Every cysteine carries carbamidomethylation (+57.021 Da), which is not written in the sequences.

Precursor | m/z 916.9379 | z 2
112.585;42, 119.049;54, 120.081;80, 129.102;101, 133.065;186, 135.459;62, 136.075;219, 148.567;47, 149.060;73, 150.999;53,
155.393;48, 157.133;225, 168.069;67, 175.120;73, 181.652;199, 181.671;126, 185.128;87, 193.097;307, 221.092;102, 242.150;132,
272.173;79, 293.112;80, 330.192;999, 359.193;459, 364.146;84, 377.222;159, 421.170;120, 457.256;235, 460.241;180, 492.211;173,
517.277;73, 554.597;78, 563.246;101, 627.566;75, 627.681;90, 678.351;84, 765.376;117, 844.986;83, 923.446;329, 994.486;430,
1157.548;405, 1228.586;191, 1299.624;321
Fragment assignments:
359.19  y3
460.24  y4
678.35  y6
765.38  y7
923.45  y9
994.49  y10
1157.55  y11
1228.59  y12
1299.62  y13
185.13  b2
242.15  b3
129.10  y1-H2O
157.13  a2
193.10  GY-CO internal
221.09  GY internal
293.11  YE internal
421.17  GYEA internal
120.08  immonium F
136.08  immonium Y
Call: AIGYEAAYAGTSFATPDK
Posterior probability: 0.99
PTMs: none
Mass error: -0.9 ppm
Bond coverage: 11 of 17
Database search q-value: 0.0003

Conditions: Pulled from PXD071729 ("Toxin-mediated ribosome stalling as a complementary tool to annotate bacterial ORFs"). The material is from Mycobacterium tuberculosis H37Rv. The proteins were cleaved with trypsin. Which instrument? Orbitrap Eclipse.